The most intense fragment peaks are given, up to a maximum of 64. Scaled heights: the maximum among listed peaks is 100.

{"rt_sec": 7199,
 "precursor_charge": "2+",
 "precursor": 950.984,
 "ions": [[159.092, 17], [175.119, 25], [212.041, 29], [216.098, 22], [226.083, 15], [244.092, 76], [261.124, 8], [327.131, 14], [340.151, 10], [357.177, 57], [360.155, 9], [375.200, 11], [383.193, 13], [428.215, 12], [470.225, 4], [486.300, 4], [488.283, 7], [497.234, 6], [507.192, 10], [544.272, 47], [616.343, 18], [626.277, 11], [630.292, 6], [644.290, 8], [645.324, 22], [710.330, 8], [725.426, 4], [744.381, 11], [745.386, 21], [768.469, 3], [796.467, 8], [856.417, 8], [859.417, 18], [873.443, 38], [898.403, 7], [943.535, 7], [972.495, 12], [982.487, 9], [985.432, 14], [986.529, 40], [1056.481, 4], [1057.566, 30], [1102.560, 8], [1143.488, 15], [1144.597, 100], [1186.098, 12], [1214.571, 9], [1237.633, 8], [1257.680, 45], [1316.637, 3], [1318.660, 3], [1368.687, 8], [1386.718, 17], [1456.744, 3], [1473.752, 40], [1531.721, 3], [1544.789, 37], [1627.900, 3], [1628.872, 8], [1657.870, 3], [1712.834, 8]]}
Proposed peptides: {"NEIASEISALQEQLEAR": "99%"}
Monoisotopic mass: 1899.9538 Da | Intensity explained: 63% | Cleavages seen: 14 of 16 | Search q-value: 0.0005 | Neutral mass: 1899.953 Da
Identified fragments:
175.119	y1
216.098	a2
226.083	b2-H2O
244.092	b2
340.151	b3-NH3
357.177	b3
375.200	y3
428.215	b4
488.283	y4
497.234	b5-H2O
616.343	y5
626.277	b6-H2O
644.290	b6
745.386	y6
856.417	y7-NH3
873.443	y7
986.529	y8
1057.566	y9
1144.597	y10
1257.680	y11
1386.718	y12
1473.752	y13
1544.789	y14
1657.870	y15

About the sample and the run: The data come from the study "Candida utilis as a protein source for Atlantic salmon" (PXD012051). Sample origin: Salmo salar. Conditions of this sample: material: blood plasma. Digestion: trypsin. For these measurements the instrument was Q Exactive.